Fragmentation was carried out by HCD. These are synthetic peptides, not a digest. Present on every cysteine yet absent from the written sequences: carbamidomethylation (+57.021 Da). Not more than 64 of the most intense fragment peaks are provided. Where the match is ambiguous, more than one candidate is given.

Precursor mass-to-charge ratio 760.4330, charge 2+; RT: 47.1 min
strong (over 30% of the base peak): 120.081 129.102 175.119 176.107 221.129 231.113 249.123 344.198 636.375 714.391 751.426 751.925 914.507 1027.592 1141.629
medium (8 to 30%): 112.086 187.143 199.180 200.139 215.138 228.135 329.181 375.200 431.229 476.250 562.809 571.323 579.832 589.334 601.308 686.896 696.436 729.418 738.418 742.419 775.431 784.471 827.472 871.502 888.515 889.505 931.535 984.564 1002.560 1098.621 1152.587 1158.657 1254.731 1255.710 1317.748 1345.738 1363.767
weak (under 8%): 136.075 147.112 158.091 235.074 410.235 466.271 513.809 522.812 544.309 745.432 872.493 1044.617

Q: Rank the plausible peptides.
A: FTLNLSLLSRAER - near certain, 99%

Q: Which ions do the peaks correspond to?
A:
| m/z | ion |
|---|---|
| 175.119 | y1 |
| 375.200 | y3 |
| 931.535 | y8 |
| 466.271 | y8 2+ |
| 1044.617 | y9 |
| 522.812 | y9 2+ |
| 1158.657 | y10 |
| 579.832 | y10 2+ |
| 636.375 | y11 2+ |
| 686.896 | y12 2+ |
| 249.123 | b2 |
| 476.250 | b4 |
| 589.334 | b5 |
| 1345.738 | b12 |
| 158.091 | y1-NH3 |
| 601.308 | y5-NH3 |
| 714.391 | y6-NH3 |
| 827.472 | y7-NH3 |
| 914.507 | y8-NH3 |
| 1027.592 | y9-NH3 |
| 513.809 | y9-H2O 2+ |
| 1141.629 | y10-NH3 |
| 231.113 | b2-H2O |
| 344.198 | b3-H2O |
| 571.323 | b5-H2O |
| 221.129 | a2 |
| 1317.748 | a12 |
| 751.426 | precursor-H2O 2+ |
| 751.925 | precursor-NH3 2+ |
| 187.143 | TL-CO internal |
| 200.139 | LN-CO internal |
| 215.138 | TL internal |
| 228.135 | LN internal |
| 329.181 | TLN internal |
| 112.086 | imm R-NH3 |
| 120.081 | imm F |

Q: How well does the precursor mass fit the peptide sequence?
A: The theoretical m/z is 760.4332, which gives an error of -0.2 ppm.

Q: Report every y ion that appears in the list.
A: y1, y3, y8, y9, y10, y11 and y12.

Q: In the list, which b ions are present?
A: b2, b4, b5 and b12.

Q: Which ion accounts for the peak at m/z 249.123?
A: The peak at m/z 249.123 belongs to b2, i.e. the first 2 residues (FT), charge 1+.